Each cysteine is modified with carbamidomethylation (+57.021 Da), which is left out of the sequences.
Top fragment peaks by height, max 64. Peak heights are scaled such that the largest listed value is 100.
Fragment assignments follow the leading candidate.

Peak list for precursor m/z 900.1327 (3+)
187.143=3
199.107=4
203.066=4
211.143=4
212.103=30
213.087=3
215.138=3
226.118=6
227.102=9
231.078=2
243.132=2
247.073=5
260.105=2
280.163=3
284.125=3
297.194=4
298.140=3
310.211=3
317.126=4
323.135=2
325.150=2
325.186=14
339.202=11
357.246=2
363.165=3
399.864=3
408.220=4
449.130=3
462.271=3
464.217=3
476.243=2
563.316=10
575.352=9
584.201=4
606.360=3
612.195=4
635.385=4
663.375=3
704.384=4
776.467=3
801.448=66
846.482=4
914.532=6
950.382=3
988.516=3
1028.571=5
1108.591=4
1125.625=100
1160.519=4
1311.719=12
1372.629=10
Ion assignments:
- 462.27: y4
- 575.35: y5 +I
- 704.38: y6 +E
- 801.45: y7 +P
- 914.53: y8 +L
- 1028.57: y9 +N
- 1125.63: y10 +P
- 563.32: y10(2+)
- 1311.72: y12 +SV
- 846.48: y16(2+)
- 203.07: b2 +SD
- 449.13: b4 +MD
- 612.20: b5 +Y
- 950.38: b8 +PLQ
- 1108.59: y10-NH3
- 584.20: a5
- 199.11: int(PE-CO)
- 211.14: int(PL)
- 212.10: int(PN)
- 215.14: int(EI-CO)
- 227.10: int(PE)
- 243.13: int(EI)
- 247.07: int(DM)
- 325.19: int(PNL)
- 339.20: int(PLQ)
Best hit: SDMDYPLQGPGLLSVPNLPEISSIR (99%)
Mods: none; Monoisotopic mass: 2697.3684 Da; Mass error: +2.9 ppm; Intensity explained: 79%; Bonds covered: 13 of 24; Source protein: Nuclear pore complex protein Nup155 (NUP155, O75694); Protein's organism: Homo sapiens

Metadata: The analysed material came from Homo sapiens. Sample details: material: colon mucosa biopsy (sigmoid); clinical group: ulcerative colitis (non-inflamed tissue); method: nanoLC C18, Q Exactive Plus, positive DDA, label-free. MS2 fragmentation method: HCD.